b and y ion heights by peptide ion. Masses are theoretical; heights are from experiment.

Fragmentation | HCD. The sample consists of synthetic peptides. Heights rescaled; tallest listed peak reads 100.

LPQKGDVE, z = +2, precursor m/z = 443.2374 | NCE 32
148.060	45.00 y1
211.144	6.00 b2
247.129	7.00 y2
320.177	2.00 b6^2+
338.169	11.00 y6^2+
339.203	1.00 b3
386.695	100.00 y7^2+
467.298	2.00 b4
547.272	23.00 y5
639.346	10.00 b6
675.331	18.01 y6
738.414	4.00 b7
772.384	38.99 y7

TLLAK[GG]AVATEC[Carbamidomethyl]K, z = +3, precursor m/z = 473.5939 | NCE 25
147.113	5.00 y1
215.139	64.01 b2
269.121	2.00 y4^2+
304.639	3.00 y5^2+
307.143	17.00 y2
328.223	11.00 b3
399.260	4.00 b4
436.186	9.00 y3
510.761	30.00 y8^2+
537.234	35.01 y4
546.279	50.00 y9^2+
602.821	100.00 y10^2+
608.271	89.99 y5
641.398	4.00 b5
659.363	7.00 y11^2+
707.339	22.00 y6
712.435	11.00 b6
778.376	37.01 y7
811.504	4.00 b7
1020.514	6.00 y8

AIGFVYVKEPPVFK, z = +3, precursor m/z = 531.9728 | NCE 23
185.128	10.00 b2
553.816	1.00 y9^2+
587.355	2.00 y5
603.350	2.00 y10^2+
676.884	3.00 y11^2+
705.395	100.00 y12^2+
761.937	3.00 y13^2+

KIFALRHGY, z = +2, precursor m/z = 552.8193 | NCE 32
182.081	4.00 y1
239.103	2.00 y2
242.186	6.00 b2
376.162	5.00 y3
389.255	2.00 b3
432.230	7.00 y7^2+
433.772	1.00 b7^2+
462.282	2.00 b8^2+
488.772	3.00 y8^2+
532.263	5.00 y4
645.347	9.00 y5
716.384	21.00 y6
729.477	2.00 b6
863.452	100.00 y7
976.536	30.00 y8